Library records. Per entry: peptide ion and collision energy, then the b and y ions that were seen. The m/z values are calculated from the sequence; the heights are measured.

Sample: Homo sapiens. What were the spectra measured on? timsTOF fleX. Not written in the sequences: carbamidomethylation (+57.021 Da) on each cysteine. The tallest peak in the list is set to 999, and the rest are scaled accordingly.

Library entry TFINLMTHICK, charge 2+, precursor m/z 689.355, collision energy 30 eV
249.12	674	b2
658.33	774	y5
720.37	549	b6
789.37	599	y6
902.46	400	y7
1016.50	999	y8
1129.59	649	y9
1231.60	400	b10

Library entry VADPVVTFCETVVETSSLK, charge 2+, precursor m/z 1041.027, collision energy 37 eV
286.14	999	b3
347.23	536	y3
434.26	683	y4
482.26	820	b5
535.31	599	y5
581.33	978	b6
664.35	757	y6
682.38	841	b7
763.42	547	y7
829.45	473	b8
862.49	284	y8
989.48	305	b9
1118.52	284	b10
1252.61	463	y11
1318.63	473	b12
1417.70	358	b13

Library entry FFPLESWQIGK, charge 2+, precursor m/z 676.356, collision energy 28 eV
204.13	810	y2
295.14	729	b2
392.20	351	b3
445.28	506	y4
505.28	297	b4
631.36	419	y5
634.32	391	b5
718.39	594	y6
847.43	526	y7
907.43	601	b7
960.51	378	y8
1035.49	290	b8
1057.57	999	y9
1148.58	446	b9

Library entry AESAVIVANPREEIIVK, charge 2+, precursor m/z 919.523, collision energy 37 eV
246.18	459	y2
458.22	999	b5
670.38	442	b7
855.46	393	b9
1168.67	450	y10
1380.82	360	y12